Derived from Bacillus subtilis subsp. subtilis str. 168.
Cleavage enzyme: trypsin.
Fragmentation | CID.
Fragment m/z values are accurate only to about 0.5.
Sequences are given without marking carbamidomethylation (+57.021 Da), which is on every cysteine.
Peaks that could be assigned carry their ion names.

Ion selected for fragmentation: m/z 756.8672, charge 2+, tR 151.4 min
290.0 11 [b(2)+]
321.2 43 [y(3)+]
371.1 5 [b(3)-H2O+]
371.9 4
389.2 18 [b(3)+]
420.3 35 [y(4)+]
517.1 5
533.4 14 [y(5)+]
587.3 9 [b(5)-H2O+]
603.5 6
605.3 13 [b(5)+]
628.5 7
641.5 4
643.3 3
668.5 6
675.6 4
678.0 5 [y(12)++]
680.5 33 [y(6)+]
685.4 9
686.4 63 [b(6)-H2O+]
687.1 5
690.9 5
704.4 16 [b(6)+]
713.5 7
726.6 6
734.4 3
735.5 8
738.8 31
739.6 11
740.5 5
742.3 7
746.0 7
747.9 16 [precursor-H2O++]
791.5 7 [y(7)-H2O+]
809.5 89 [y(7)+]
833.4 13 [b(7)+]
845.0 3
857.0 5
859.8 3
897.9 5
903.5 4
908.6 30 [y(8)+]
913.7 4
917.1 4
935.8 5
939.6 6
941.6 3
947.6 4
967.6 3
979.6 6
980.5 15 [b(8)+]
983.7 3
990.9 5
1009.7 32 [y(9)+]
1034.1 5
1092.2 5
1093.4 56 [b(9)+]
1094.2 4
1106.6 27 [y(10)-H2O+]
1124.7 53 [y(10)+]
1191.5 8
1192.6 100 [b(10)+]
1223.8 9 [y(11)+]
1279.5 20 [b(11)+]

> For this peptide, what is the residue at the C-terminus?
Residue: lysine (K).

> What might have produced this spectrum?
[Carbamyl]-DMVDTVEFLVSSK
ID confidence: 90%

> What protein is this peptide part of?
Enoyl-[acyl-carrier-protein] reductase [NADPH] FabL (fabL, P71079), residues 219 to 231.

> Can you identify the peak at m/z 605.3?
m/z 605.3 = b(5)+; the first 5 residues (DMVDT), charge 1+.